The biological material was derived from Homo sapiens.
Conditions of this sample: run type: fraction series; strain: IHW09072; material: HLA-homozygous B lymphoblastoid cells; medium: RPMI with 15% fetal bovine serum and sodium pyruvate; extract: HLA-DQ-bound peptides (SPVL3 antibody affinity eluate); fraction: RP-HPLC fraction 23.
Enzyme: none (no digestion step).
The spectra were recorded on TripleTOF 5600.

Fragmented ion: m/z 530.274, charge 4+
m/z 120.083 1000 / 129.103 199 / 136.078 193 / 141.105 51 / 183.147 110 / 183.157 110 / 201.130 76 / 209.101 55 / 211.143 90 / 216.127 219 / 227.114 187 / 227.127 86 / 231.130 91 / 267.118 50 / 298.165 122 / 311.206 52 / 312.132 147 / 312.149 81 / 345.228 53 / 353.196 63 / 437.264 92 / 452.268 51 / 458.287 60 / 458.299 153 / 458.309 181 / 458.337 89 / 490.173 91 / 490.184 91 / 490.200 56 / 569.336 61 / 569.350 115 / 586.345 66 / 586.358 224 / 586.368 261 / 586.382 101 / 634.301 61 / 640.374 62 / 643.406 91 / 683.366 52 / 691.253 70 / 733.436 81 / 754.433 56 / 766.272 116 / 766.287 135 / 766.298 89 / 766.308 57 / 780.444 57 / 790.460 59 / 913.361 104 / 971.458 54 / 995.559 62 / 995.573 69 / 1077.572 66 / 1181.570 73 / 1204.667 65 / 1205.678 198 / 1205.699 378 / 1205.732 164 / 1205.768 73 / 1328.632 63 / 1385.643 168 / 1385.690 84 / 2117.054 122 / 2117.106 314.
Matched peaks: 120.083 (imm F) | 183.147 (a2) | 211.143 (b2) | 458.309 (y4) | 569.336 (y5-NH3) | 586.368 (y5) | 683.366 (y12²⁺) | 733.436 (y6) | 790.460 (y7) | 1077.572 (y10-H2O) | 1181.570 (b12) | 1385.690 (b14)
Possible peptides: {"LPPASSEARNSAFGFQGRLL": "good"}
Modifications: none | Monoisotopic mass: 2117.1018 Da | Explained intensity: 27% | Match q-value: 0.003 | Taxon: Homo sapiens | Residues the ladder does not order: L1-P2, P3-A8, R9-A12, G17-L20